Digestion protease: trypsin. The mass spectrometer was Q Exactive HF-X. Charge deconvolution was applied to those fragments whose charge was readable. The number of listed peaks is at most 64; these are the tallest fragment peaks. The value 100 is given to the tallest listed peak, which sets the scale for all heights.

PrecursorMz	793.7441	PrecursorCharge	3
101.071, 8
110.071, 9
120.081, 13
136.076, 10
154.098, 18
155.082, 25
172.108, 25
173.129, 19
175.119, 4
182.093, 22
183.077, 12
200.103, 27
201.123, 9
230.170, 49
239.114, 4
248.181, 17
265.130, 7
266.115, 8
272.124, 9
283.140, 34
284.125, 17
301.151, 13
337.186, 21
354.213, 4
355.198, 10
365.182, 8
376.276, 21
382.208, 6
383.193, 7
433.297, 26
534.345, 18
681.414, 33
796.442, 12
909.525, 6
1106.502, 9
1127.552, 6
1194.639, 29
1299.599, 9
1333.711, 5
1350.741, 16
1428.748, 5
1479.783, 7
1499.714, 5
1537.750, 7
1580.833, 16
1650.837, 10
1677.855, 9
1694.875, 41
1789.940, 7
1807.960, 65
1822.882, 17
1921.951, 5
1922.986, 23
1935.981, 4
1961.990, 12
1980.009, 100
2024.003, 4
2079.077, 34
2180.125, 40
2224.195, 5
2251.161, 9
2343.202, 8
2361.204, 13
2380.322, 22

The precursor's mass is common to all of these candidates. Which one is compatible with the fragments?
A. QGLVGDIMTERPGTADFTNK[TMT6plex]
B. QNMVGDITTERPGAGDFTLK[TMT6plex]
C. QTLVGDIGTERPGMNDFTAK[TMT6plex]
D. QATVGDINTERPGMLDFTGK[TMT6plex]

Result: D, QATVGDINTERPGMLDFTGK[TMT6plex]. In terms of matched b and y ions, the counts are 2 for A, 3 for B, 2 for C and 19 for D.

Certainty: 0.99
Fragment matches:
y1+ +K[TMT6plex] 376.276
y2+ +G 433.297
y3+ +T 534.345
y4+ +F 681.414
y5+ +D 796.442
y6+ +L 909.525
y9+ +PGM 1194.639
y10+ +R 1350.741
y11+ +E 1479.783
y12+ +T 1580.833
y13+ +N 1694.875
y14+ +I 1807.960
y15+ +D 1922.986
y16+ +G 1980.009
y17+ +V 2079.077
y18+ +T 2180.125
y19+ +A 2251.161
b2+ +QA 200.103
b3+ +T 301.151
y10-NH3+ 1333.711
y13-NH3+ 1677.855
y14-H2O+ 1789.940
y16-H2O+ 1961.990
b2-H2O+ 182.093
b2-NH3+ 183.077
b3-H2O+ 283.140
b3-NH3+ 284.125
b4-H2O+ 382.208
b4-NH3+ 383.193
a1+ 101.071
a2+ 172.108
int(PG) 155.082
int(TV-CO) 173.129
int(TV) 201.123
int(VGD) 272.124
imm(F) 120.081
intact tag 230.170